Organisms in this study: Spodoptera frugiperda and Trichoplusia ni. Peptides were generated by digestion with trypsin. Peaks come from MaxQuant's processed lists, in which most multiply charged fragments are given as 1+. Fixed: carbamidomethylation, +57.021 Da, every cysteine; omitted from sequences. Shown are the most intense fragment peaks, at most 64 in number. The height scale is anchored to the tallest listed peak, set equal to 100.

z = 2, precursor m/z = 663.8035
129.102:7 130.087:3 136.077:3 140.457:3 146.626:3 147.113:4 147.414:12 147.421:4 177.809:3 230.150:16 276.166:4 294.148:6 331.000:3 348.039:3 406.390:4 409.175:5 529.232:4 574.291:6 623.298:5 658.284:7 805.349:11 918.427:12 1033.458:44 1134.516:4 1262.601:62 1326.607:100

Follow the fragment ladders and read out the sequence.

In neutral form, the 2+ precursor at m/z 663.8035 has a mass of 1325.592 Da.

y series from the C-terminal end, starting value H2O + H+ (19.018):
y1 147.113: +128.095 = K
y2 294.148: +147.035 = M(+15.99)
y3 409.175: +115.027 = D
What remains between the final y ion and the whole peptide (MH+)? 917.42 = a gap (residues unknown)

b series (read from the N-terminus; start 1.007, a proton):
b ion 529.232: +528.225 = a gap (residues unknown)
b ion 658.284: +129.052 = E
b ion 805.349: +147.065 = F
b ion 918.427: +113.078 = L/I
b ion 1033.458: +115.031 = D
Last b -> MH+ - H2O (whole peptide): 275.13 = a gap (could be F + Q, or K + M(+15.99), in either order)

Putting the steps together: [528.225 Da]EFLDM(ox)K. This is not a full sequence. L stands for leucine or isoleucine, which have the same mass.

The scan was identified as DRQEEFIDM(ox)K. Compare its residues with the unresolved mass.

DRQE weighs 528.229, for the gap of 528.225.
Calculated mass 1325.592 Da; observed 1325.592 Da.

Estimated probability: 99%
Fragment matches: 129.102 y1-H2O, 130.087 y1-NH3, 147.113 y1, 230.150 y2-CH4SO, 294.148 y2, 409.175 y3, 529.232 b4, 658.284 b5, 805.349 b6, 918.427 b7, 1033.458 b8, 1326.607 prec